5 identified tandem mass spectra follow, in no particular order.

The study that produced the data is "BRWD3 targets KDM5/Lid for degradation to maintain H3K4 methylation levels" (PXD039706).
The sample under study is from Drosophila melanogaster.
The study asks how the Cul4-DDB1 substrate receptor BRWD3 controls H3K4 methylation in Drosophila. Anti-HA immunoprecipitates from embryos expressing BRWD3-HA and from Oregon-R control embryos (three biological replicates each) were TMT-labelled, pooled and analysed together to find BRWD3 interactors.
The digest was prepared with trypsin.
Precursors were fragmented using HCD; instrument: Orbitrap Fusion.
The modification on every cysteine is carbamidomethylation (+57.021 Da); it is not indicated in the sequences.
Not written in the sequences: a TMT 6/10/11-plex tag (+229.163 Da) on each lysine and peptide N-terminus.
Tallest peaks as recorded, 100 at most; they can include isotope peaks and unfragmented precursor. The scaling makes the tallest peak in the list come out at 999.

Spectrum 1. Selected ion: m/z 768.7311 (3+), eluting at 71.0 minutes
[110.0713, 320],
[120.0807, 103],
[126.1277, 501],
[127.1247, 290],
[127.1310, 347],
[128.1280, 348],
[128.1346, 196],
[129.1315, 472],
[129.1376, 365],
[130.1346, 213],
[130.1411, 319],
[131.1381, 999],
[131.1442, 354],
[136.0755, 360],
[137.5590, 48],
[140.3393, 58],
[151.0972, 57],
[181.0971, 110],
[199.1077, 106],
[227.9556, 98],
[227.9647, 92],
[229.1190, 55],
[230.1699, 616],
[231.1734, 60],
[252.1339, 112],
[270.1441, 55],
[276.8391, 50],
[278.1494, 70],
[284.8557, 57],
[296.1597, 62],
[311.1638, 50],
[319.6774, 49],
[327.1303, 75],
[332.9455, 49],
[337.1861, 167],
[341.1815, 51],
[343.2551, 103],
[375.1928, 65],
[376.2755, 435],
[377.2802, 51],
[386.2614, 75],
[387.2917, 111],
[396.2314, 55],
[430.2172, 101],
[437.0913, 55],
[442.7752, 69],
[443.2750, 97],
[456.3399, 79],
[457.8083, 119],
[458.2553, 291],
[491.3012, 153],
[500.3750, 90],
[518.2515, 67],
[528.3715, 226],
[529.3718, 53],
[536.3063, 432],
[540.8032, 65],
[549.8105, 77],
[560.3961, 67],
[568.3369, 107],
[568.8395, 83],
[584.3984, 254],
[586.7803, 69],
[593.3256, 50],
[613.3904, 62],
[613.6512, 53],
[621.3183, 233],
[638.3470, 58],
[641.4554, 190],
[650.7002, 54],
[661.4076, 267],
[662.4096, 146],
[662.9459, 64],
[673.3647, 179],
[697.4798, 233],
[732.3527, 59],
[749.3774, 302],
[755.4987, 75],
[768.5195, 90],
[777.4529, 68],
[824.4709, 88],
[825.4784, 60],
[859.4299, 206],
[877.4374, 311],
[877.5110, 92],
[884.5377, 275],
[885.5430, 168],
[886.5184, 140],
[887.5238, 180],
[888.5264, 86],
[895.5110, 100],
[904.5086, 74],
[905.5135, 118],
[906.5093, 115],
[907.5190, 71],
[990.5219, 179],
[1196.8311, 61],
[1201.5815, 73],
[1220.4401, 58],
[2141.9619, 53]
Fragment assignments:
y1 +K	376.2755
y2 +C	536.3063
y3 +H	673.3647
y3++	337.1861
y5 +GE	859.4299
y5++	430.2172
y8 +DNL	1201.5815
b2 +NN	458.2553
b3 +Y	621.3183
b4 +Q	749.3774
b5 +Q	877.4374
b6 +L	990.5219
b4-NH3	732.3527
a3	593.3256
immonium H	110.0713
immonium Y	136.0755
intact tag	230.1699
reporter	126.1277
reporter	127.1247
reporter	127.1310
reporter	128.1280
reporter	128.1346
reporter	129.1315
reporter	129.1376
reporter	130.1346
reporter	130.1411
reporter	131.1381
reporter	131.1442
intact tag isotope	231.1734
y1 isotope	377.2802
Proposed peptide: NNYQQLLDNLGEHCK (firm)
Modified residues: only the fixed ones

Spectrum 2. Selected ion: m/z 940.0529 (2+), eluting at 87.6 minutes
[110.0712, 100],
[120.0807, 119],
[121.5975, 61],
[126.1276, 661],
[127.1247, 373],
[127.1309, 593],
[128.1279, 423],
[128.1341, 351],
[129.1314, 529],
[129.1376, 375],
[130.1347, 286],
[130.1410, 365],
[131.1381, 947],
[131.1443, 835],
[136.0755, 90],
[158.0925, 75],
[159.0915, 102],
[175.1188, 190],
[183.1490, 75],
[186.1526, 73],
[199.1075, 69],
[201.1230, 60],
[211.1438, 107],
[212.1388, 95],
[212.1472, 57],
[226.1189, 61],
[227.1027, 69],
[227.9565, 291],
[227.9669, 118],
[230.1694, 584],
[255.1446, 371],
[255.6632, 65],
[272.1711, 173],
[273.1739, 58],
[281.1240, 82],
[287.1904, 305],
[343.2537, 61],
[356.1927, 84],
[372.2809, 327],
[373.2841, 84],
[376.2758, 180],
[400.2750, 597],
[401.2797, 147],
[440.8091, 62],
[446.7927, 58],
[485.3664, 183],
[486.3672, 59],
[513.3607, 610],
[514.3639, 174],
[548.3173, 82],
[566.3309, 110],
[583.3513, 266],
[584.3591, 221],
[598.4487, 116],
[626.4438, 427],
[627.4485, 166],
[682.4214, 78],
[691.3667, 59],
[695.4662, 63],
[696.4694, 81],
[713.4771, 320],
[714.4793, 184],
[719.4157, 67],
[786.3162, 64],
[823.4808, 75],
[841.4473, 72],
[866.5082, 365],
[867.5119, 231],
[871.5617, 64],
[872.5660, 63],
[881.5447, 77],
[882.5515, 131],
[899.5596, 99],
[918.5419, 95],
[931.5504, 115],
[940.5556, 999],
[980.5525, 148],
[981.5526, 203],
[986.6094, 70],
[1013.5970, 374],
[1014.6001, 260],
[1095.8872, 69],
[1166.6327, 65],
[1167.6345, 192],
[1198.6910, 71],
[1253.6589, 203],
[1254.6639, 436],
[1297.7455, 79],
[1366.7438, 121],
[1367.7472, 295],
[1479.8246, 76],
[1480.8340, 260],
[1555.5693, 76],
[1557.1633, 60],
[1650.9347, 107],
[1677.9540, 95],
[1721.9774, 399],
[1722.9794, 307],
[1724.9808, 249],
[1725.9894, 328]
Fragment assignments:
y1 +R	175.1188
y2 +P	272.1711
y5 +PLT	583.3513
y6 +V	682.4214
y8 +PS	866.5082
y9 +N	980.5525
y10 +W	1166.6327
y11 +S	1253.6589
y12 +L	1366.7438
y13 +L	1479.8246
b1 +G	287.1904
b2 +L	400.2750
b3 +L	513.3607
b4 +L	626.4438
b5 +S	713.4771
b6 +W	899.5596
b7 +N	1013.5970
y1-NH3	158.0925
y2-NH3	255.1446
y3-NH3	356.1927
y5-NH3	566.3309
b5-H2O	695.4662
b6-H2O	881.5447
a2	372.2809
a3	485.3664
a4	598.4487
a6	871.5617
prec-NH3++	931.5504
int(PL-CO)	183.1490
int(TP)	199.1075
int(LS)	201.1230
int(PL)	211.1438
immonium W	159.0915
intact tag	230.1694
reporter	126.1276
reporter	127.1247
reporter	127.1309
reporter	128.1279
reporter	128.1341
reporter	129.1314
reporter	129.1376
reporter	130.1347
reporter	130.1410
reporter	131.1381
reporter	131.1443
y2 isotope	273.1739
a2 isotope	373.2841
b2 isotope	401.2797
a3 isotope	486.3672
b3 isotope	514.3639
b4 isotope	627.4485
b5 isotope	714.4793
y8 isotope	867.5119
a6 isotope	872.5660
b7 isotope	1014.6001
Proposed peptide: GLLLSWNPSVPLTPR (firm)
Modified residues: only the fixed ones

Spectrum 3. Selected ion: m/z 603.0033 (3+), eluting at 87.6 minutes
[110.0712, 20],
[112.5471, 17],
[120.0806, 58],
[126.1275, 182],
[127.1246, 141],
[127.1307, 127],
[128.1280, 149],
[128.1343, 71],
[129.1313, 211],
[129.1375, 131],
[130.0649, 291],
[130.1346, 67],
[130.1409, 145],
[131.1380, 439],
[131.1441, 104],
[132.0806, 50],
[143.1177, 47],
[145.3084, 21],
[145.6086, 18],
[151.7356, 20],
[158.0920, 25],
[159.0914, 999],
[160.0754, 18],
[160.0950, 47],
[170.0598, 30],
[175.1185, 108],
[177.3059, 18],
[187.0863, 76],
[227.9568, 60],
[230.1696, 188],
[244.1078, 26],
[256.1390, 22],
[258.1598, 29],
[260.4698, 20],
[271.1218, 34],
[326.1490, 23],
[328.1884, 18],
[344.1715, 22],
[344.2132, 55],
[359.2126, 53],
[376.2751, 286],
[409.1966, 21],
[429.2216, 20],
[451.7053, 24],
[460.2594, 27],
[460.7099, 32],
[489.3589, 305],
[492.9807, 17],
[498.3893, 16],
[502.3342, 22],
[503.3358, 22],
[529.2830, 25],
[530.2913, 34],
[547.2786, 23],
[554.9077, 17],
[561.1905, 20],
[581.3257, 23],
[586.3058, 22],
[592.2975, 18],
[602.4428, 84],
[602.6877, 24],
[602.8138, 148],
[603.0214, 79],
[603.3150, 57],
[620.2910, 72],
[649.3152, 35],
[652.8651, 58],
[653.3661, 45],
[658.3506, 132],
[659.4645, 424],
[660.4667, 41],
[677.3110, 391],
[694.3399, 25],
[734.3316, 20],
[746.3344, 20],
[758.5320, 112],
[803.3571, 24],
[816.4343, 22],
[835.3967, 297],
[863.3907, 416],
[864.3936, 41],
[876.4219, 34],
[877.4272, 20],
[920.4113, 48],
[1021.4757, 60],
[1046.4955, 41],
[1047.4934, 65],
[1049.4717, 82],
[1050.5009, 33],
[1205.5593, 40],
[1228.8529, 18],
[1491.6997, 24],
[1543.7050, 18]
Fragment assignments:
y1 +K	376.2751
y2 +I	489.3589
y4 +GI	659.4645
y5 +V	758.5320
b1 +E	359.2126
b2 +T	460.2594
b3 +C	620.2910
b4 +G	677.3110
b5 +W	863.3907
b6 +W	1049.4717
b8 +VG	1205.5593
a3	592.2975
a4	649.3152
a5	835.3967
a6	1021.4757
int(GW)	244.1078
immonium W	159.0914
intact tag	230.1696
reporter	126.1275
reporter	127.1246
reporter	127.1307
reporter	128.1280
reporter	128.1343
reporter	129.1313
reporter	129.1375
reporter	130.1346
reporter	130.1409
reporter	131.1380
reporter	131.1441
immonium W isotope	160.0950
y4 isotope	660.4667
b5 isotope	864.3936
Proposed peptide: ETCGWWVGIIK (firm)
Modified residues: only the fixed ones

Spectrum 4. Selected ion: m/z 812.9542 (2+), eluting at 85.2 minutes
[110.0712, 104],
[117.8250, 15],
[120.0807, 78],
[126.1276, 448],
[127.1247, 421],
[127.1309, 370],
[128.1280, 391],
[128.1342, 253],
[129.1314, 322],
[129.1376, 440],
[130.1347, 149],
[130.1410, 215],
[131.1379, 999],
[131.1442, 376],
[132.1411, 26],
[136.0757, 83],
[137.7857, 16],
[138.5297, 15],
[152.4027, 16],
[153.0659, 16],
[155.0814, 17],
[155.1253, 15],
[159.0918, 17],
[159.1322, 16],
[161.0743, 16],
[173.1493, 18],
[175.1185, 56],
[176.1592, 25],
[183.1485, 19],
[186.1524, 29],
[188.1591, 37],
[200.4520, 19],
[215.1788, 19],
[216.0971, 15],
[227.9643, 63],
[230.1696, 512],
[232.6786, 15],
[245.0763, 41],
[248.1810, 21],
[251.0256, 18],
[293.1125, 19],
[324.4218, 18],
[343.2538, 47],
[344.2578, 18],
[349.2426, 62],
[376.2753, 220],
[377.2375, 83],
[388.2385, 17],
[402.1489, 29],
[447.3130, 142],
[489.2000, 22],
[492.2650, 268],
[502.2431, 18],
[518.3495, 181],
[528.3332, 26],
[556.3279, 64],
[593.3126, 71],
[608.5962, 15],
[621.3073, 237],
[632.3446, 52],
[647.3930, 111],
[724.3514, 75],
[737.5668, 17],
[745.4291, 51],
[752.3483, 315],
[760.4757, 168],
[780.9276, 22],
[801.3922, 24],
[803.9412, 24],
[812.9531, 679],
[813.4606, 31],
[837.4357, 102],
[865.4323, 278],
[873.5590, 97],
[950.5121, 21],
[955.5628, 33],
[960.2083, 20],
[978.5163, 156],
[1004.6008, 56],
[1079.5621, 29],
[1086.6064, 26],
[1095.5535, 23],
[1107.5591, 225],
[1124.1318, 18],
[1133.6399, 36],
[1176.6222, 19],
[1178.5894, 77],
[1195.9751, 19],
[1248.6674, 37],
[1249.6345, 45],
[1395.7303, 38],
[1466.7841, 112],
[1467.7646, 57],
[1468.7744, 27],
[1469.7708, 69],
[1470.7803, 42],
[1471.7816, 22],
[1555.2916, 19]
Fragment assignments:
y1 +K	376.2753
y2 +A	447.3130
y3 +A	518.3495
y4 +E	647.3930
y5 +L	760.4757
y6 +I	873.5590
y7 +M	1004.6008
y8 +E	1133.6399
y9 +D	1248.6674
b1 +F	377.2375
b2 +D	492.2650
b3 +E	621.3073
b4 +M	752.3483
b5 +I	865.4323
b6 +L	978.5163
b7 +E	1107.5591
b8 +A	1178.5894
b9 +A	1249.6345
a1	349.2426
a3	593.3126
a4	724.3514
a5	837.4357
a7	1079.5621
prec-H2O++	803.9412
prec++	812.9531
int(DE)	245.0763
int(DEMI)	489.2000
immonium F	120.0807
intact tag	230.1696
reporter	126.1276
reporter	127.1247
reporter	127.1309
reporter	128.1280
reporter	128.1342
reporter	129.1314
reporter	129.1376
reporter	130.1347
reporter	130.1410
reporter	131.1379
reporter	131.1442
reporter isotope	132.1411
prec++ isotope	813.4606
Proposed peptide: FDEMILEAAK (firm)
Modified residues: only the fixed ones

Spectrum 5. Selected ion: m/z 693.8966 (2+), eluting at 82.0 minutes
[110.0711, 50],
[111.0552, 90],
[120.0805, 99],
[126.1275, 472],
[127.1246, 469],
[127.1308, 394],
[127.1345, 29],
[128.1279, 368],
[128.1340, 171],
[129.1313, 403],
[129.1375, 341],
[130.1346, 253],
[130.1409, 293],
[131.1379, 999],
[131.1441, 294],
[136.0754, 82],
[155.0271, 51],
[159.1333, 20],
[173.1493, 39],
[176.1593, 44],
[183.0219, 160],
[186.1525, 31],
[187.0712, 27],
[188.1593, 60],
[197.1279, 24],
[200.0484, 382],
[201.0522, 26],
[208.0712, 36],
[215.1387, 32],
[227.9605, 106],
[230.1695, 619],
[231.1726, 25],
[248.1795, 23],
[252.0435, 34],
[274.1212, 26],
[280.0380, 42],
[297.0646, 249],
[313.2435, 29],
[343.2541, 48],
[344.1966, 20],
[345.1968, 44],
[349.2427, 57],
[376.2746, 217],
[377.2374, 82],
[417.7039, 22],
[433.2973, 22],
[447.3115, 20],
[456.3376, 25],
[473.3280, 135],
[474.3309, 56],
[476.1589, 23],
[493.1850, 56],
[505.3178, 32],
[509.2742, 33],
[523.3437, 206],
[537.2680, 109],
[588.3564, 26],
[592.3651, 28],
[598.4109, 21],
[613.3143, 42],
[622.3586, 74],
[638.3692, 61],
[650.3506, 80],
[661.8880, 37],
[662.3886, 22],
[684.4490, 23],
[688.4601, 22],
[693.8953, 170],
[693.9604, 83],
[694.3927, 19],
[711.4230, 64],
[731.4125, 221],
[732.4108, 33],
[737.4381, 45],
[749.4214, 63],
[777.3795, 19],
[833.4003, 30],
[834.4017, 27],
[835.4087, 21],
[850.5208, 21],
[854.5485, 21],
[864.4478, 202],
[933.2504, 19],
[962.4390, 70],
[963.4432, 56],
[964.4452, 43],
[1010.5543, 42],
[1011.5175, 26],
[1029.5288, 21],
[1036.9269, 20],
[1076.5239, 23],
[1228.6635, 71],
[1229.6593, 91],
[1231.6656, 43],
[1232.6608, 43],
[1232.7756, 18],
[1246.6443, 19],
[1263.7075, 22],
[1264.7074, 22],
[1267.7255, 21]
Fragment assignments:
y1 +K	376.2746
y2 +F	523.3437
y3 +D	638.3692
y4 +V	737.4381
y5 +L	850.5208
y6 +C	1010.5543
b1 +F	377.2374
b2 +C	537.2680
b3 +L	650.3506
b4 +V	749.4214
b5 +D	864.4478
b6 +F	1011.5175
b4-H2O	731.4125
a1	349.2427
a2	509.2742
a3	622.3586
prec++	693.8953
immonium F	120.0805
intact tag	230.1695
reporter	126.1275
reporter	127.1246
reporter	127.1308
reporter	127.1345
reporter	128.1279
reporter	128.1340
reporter	129.1313
reporter	129.1375
reporter	130.1346
reporter	130.1409
reporter	131.1379
reporter	131.1441
intact tag isotope	231.1726
prec++ isotope	694.3927
b4-H2O isotope	732.4108
Proposed peptide: FCLVDFK (firm)
Modified residues: only the fixed ones